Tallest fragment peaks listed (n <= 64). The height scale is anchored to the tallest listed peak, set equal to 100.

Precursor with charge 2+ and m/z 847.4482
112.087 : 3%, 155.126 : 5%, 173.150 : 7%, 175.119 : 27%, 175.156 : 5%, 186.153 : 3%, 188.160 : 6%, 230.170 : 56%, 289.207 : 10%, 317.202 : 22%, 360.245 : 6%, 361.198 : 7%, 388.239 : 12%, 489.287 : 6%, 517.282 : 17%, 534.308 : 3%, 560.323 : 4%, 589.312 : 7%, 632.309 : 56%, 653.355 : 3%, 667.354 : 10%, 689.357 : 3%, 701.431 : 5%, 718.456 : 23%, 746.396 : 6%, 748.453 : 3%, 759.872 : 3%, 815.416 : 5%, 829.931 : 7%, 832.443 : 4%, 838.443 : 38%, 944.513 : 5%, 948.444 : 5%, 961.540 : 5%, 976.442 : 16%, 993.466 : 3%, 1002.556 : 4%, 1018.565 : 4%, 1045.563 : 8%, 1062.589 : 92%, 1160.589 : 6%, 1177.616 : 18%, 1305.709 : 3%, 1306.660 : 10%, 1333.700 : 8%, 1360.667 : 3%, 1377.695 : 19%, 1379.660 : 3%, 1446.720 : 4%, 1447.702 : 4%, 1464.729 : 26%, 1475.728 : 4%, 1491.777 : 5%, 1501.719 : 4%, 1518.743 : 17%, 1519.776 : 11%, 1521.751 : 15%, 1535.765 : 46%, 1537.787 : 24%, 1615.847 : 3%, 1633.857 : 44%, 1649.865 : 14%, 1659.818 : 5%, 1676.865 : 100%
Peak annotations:
- y1, 175.119
- y2, 361.198
- y3, 718.456
- y5, 961.540
- y6, 1062.589
- y7, 1177.616
- y7²⁺, 589.312
- y8, 1306.660
- y9, 1377.695
- y9²⁺, 689.357
- b1, 317.202
- b2, 388.239
- b3, 517.282
- b4, 632.309
- b7, 976.442
- b8, 1333.700
- b8²⁺, 667.354
- b9, 1519.776
- y3-NH3, 701.431
- y5-NH3, 944.513
- y6-NH3, 1045.563
- y7-NH3, 1160.589
- y9-NH3, 1360.667
- a1, 289.207
- a2, 360.245
- a3, 489.287
- a7, 948.444
- a8, 1305.709
- a9, 1491.777
- precursor-H2O²⁺, 838.443
- immonium R-NH3, 112.087
- whole tag, 230.170
Peptide: (tmt)-SAEDTNEK(tmt)WR [0.99]
Modifications: a TMT 6/10/11-plex tag on the N-terminus and a TMT 6/10/11-plex tag on K8; Molecular formula: C67[13C]8H118N18[15N]2O24; Theoretical neutral mass: 1692.8837 Da; Precursor mass error: -1.1 ppm; Explained intensity: 57%; Backbone bonds with an ion: 8 of 9; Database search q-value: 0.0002; Neutral mass: 1692.882 Da; Order not fixed by the main ion series: N6-E7

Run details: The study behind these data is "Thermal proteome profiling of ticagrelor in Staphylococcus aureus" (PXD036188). Sample from Staphylococcus aureus. Sample conditions: tmt mix: ticagrelor doses and temperatures (2D thermal proteome profiling). Enzyme: trypsin. Acquisition was done on Q Exactive.